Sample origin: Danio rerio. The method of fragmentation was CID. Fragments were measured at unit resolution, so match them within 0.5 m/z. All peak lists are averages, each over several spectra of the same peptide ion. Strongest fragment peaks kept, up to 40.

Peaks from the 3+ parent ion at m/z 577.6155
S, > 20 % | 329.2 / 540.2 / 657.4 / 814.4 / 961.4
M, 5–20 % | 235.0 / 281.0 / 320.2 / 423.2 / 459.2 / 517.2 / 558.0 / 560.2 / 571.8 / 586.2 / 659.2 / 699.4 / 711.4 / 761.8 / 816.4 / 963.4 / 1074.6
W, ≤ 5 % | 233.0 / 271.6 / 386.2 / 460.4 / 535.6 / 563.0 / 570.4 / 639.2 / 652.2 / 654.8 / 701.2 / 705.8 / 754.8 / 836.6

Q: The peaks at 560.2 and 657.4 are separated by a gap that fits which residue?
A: The two peaks differ by 97.2; this matches proline (P), residue mass 97.1.

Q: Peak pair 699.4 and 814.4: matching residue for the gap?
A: The step is 115.0; aspartate (D) has residue mass 115.0 and matches it.

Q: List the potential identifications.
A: IPVNC[+57.0215]DDFIPHTFR
Reliability: very strong, 99%

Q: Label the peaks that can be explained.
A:
- y3+, 423.2
- y4+, 560.2
- y5+, 657.4
- y5++, 329.2
- y7++, 459.2
- y8++, 517.2
- y11++, 711.4
- y13+++, 540.2
- b6+, 699.4
- b7+, 814.4
- b8+, 961.4
- b9+, 1074.6
- precursor-H2O+++, 571.8

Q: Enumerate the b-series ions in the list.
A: b6, b7, b8 and b9.

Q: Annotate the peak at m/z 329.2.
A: The ion y5++ gives the peak at m/z 329.2; it corresponds to the last 5 residues (PHTFR), charge 2+.

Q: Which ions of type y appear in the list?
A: y3, y4, y5, y7, y8, y11 and y13.